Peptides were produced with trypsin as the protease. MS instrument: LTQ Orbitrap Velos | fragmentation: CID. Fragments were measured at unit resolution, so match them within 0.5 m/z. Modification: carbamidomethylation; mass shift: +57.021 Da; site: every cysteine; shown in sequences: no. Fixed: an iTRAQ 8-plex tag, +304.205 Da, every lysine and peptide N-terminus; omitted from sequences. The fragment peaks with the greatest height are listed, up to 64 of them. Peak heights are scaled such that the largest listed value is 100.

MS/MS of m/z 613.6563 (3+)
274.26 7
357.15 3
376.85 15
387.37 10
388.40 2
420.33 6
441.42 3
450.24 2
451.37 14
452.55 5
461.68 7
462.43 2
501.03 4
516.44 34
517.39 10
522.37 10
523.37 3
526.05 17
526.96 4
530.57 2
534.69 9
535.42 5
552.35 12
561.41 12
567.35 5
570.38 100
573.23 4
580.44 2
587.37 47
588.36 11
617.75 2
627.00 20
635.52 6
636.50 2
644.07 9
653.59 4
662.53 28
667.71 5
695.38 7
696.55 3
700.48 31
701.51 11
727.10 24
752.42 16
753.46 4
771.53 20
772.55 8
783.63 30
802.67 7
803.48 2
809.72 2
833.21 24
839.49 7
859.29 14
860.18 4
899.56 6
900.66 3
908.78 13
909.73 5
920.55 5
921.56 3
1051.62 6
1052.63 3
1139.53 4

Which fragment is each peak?
274.26 [y2 +VR]; 387.37 [y3 +I]; 516.44 [y4 +E]; 587.37 [y5 +A]; 700.48 [y6 +L]; 771.53 [y7 +A]; 899.56 [y8 +Q]; 450.24 [y8(2+)]; 501.03 [y9(2+) +T]; 420.33 [b1 +D]; 567.35 [b2 +M(+15.99)]; 695.38 [b3 +Q]; 752.42 [b4 +G]; 376.85 [b4(2+)]; 839.49 [b5 +S]; 534.69 [b7(2+) +TQ]; 1139.53 [b8 +A]; 570.38 [b8(2+)]; 627.00 [b9(2+) +L]; 662.53 [b10(2+) +A]; 727.10 [b11(2+) +E]; 783.63 [b12(2+) +I]; 833.21 [b13(2+) +V]; 526.05 [b7-H2O(2+)]; 561.41 [b8-H2O(2+)]; 388.40 [y3 isotope]; 517.39 [y4 isotope]; 588.36 [y5 isotope]; 696.55 [b3 isotope]; 701.51 [y6 isotope]; 772.55 [y7 isotope]; 900.66 [y8 isotope]

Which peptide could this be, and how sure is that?
DM(+15.99)QGSTQALAEIVR [99%]

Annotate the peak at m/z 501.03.
What appears at m/z 501.03 is y9(2+), namely the last 9 residues (TQALAEIVR), charge 2+.

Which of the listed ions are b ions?
b1, b2, b3, b4, b5, b7, b8, b9, b10, b11, b12 and b13.

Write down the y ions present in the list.
y2, y3, y4, y5, y6, y7, y8 and y9.

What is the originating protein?
Dystonin (Dst, A0A8I5ZQD4, Rattus norvegicus), residues 3780 to 3793.